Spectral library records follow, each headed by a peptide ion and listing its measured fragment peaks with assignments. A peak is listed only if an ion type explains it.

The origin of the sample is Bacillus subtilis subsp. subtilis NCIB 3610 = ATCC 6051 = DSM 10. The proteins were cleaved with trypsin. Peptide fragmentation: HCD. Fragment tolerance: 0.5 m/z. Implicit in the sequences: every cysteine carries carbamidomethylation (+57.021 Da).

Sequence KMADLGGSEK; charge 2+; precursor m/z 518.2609
258.15 16 = y2-H2O
260.19 13 = b2
276.19 22 = y2
363.05 12 = y3
428.10 11 = b4-H2O
460.16 13 = y5-NH3
477.17 18 = y5
509.65 100 = precursor-H2O++
590.24 17 = y6
705.18 11 = y7
776.33 58 = y8
777.38 10 = y8 iso1
872.28 21 = b9-NH3
907.37 57 = y9
908.37 14 = y9 iso1
Posterior probability: 99%